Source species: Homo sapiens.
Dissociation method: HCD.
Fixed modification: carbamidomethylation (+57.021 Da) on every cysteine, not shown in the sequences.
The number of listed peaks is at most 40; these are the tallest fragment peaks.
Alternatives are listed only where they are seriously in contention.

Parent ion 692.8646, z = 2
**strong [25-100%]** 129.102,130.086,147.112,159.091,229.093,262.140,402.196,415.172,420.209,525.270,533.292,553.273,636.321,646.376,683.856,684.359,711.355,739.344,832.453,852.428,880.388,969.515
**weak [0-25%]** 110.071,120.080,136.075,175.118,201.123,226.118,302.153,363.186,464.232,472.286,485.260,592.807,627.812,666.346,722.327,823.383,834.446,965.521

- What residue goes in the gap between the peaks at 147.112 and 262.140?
  The gap amounts to 115.028; the matching residue is aspartate (D) at residue mass 115.027.

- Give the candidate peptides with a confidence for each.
  LSTNHWLIGTDK
Posterior probability: 99%

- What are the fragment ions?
  110.071 imm(H)
129.102 y1-H2O+
130.086 y1-NH3+
147.112 y1+
159.091 imm(W)
201.123 b2+
262.140 y2+
363.186 y3+
402.196 y4-H2O+
420.209 y4+
485.260 y8++
533.292 y5+
553.273 b5+
592.807 y10++
627.812 y11-NH3++
636.321 y11++
646.376 y6+
683.856 precursor-H2O++
711.355 a6+
722.327 b6-NH3+
739.344 b6+
832.453 y7+
852.428 b7+
965.521 b8+
969.515 y8+

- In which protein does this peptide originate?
  N-acetyl-D-glucosamine kinase (NAGK, Q9UJ70), residues 33 to 44.

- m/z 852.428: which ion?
  That peak, m/z 852.428, is b7+: the first 7 residues (LSTNHWL), charge 1+.

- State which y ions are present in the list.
  y1, y2, y3, y4, y5, y6, y7, y8, y10 and y11.